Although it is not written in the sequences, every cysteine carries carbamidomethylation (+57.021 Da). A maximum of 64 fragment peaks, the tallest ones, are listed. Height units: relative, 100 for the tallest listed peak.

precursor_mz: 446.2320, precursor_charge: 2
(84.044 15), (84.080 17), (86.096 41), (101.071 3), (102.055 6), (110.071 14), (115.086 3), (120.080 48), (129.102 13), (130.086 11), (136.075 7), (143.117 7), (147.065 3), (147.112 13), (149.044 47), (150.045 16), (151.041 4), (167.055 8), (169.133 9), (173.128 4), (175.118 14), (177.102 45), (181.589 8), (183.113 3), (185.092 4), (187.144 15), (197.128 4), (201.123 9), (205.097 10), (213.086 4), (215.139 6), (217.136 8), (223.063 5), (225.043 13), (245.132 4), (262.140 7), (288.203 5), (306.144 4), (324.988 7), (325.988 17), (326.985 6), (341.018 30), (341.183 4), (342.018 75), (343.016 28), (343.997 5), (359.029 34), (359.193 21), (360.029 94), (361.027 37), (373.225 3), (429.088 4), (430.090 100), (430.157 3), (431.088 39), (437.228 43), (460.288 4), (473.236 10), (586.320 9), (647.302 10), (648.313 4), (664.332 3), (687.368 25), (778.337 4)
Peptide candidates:
1) GFTLNPDK 99%
Elemental formula: C40H62N10O13 | Monoisotopic mass: 890.4498 Da | Precursor mass error: -0.4 ppm | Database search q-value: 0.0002 | Precursor neutral mass: 890.449 Da | Residues whose order the peaks leave open: G1-F2
Matched peaks:
84.080  immonium K-NH3
86.096  immonium L/I
120.080  immonium F
129.102  y1-H2O+
130.086  y1-NH3+
147.112  y1+
177.102  a2+
205.097  b2+
262.140  y2+
306.144  b3+
341.183  y3-H2O+
359.193  y3+
437.228  precursor-H2O++
473.236  y4+
586.320  y5+
687.368  y6+

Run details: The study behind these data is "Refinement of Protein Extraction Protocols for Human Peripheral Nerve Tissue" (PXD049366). Sample from Homo sapiens. Experimental condition: material: sural nerve tissue, fresh frozen; extract: RIPA buffer then 8 M urea, Bullet Blender; dose: 4700 µg tissue. Peptides were produced with trypsin as the protease. Instrument: Orbitrap Eclipse (fragmentation by HCD).